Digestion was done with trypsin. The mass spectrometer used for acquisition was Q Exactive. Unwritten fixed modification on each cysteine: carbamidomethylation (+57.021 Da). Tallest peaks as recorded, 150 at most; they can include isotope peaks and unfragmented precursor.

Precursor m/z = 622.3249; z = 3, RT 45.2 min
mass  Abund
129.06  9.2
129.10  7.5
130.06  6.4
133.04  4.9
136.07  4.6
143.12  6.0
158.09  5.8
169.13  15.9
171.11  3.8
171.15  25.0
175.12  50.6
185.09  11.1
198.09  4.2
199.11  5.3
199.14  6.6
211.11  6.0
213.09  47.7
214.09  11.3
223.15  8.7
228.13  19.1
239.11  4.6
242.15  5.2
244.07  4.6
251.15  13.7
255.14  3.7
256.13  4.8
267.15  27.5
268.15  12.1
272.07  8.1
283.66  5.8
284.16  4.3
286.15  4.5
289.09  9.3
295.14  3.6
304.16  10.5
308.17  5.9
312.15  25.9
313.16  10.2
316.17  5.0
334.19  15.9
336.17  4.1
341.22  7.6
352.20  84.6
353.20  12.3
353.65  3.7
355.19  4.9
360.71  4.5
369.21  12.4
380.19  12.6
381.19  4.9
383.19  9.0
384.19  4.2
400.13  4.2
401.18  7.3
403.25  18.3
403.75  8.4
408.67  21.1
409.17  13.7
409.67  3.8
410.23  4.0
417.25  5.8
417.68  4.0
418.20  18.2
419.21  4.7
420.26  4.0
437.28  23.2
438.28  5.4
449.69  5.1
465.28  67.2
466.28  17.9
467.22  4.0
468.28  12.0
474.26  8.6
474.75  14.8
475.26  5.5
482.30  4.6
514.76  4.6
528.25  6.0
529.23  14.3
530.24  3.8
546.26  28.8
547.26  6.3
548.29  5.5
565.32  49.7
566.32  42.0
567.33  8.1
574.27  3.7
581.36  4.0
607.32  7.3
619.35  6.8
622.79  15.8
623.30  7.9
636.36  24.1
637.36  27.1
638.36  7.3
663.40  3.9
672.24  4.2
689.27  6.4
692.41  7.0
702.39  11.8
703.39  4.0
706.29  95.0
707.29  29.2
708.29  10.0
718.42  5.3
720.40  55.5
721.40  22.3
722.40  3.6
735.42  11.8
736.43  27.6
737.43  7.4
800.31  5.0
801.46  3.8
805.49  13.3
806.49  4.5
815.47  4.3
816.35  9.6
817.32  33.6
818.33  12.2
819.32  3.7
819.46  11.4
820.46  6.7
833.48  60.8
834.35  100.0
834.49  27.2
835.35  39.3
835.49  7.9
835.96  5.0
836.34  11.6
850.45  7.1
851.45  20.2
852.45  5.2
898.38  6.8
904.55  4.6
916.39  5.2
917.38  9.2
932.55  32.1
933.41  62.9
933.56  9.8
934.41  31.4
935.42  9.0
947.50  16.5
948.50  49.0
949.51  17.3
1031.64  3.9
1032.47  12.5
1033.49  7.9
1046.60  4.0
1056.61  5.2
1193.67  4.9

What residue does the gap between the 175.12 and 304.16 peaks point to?
The spacing comes out at 129.04. That corresponds to glutamate (E), residue mass 129.04.

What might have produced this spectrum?
- ITHLPTGIVVQCQNER - very high, 99%

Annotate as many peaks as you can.
Imm-C(cam) 133.04, internal-GI-CO 143.12, y1-NH3 158.09, internal-GI 171.11, internal-VV-CO 171.15, y1 175.12, internal-PT 199.11, internal-VV 199.14, internal-HL-CO 223.15, internal-VQ 228.13, internal-TH 239.11, internal-HL 251.15, internal-PTG 256.13, y2-H2O 286.15, internal-QC 289.09, y2 304.16, b3-H2O 334.19, b3 352.20, b3 13C 353.20, y5^2 353.65, b7^2 360.71, internal-LPTG 369.21, y3-NH3 401.18, y6-H2O^2 408.67, y6-H2O^2 13C 409.17, y6-H2O^2 13C2 409.67, b8^2 417.25, y6^2 417.68, y3 418.20, y3 13C 419.21, a4 437.28, a4 13C 438.28, b4 465.28, b4 13C 466.28, internal-PTGIV 468.28, y4-H2O 528.25, y4-NH3 529.23, y4-NH3 13C 530.24, y4 546.26, y4 13C 547.26, y5-NH3 689.27, a7 692.41, b7-H2O 702.39, b7-H2O 13C 703.39, y5 706.29, y5 13C 707.29, y5 13C2 708.29, b7 720.40, b7 13C 721.40, b7 13C2 722.40, a8 805.49, a8 13C 806.49, b8-H2O 815.47, y6-NH3 817.32, y6-NH3 13C 818.33, b8 833.48, y6 834.35, b8 13C 834.49, y6 13C 835.35, b8 13C2 835.49, a9 904.55, y7-NH3 916.39, b9 932.55, b9 13C 933.56
Likely also present: FFPDVAPGHVR, charge 2, m/z 621.32; its peaks: b2 295.14, y5 565.32, y6 636.36, y7 735.42, y8 850.45, y9 947.50